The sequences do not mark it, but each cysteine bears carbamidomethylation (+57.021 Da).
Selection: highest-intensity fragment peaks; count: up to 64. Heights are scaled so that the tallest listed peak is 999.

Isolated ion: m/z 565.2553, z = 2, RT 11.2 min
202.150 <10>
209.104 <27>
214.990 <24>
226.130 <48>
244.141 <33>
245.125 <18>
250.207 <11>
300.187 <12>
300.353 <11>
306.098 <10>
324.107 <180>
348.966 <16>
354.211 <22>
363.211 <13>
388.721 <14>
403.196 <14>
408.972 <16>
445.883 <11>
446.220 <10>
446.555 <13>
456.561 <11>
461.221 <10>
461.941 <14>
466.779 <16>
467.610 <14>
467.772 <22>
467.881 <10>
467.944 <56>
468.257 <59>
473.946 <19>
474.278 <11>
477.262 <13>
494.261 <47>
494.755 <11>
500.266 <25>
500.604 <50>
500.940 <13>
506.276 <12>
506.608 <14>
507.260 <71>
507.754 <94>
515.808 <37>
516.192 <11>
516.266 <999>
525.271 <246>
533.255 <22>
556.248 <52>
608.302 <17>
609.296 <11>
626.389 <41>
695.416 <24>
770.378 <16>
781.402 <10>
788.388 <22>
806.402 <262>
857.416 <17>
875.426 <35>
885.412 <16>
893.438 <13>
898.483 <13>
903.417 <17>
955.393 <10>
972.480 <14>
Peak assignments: 608.302 is y6, 806.402 is y8 +PT, 324.107 is b2 +RS[Phospho], 955.393 is b9, 244.141 is y2-18, 245.125 is y2-17, 788.388 is y8-18, 875.426 is y9-98, 226.130 is b2-98, 306.098 is b2-18, 770.378 is b8-98, 857.416 is b9-98, 516.266 is precursor-98^2, 556.248 is precursor-18^2
Candidates:
#1 RS[Phospho]PTGSTTSR | very strong, 99%
PTMs: phosphorylation on S2
Elemental formula: C40H73N16O20P
Precursor error: +3.2 ppm
Intensity explained: 57%
Bond coverage: 3 of 9
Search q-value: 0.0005
Protein match: CLIP-associating protein 1 (CLASP1, Q7Z460)
Protein's organism: Homo sapiens
Precursor neutral mass: 1128.496 Da

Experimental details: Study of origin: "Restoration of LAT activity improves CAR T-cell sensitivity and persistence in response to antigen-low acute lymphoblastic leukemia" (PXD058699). Organism: Homo sapiens. The peptides come from proteins digested with trypsin. Mass spectrometer: Q Exactive HF-X. Fragmentation method: HCD.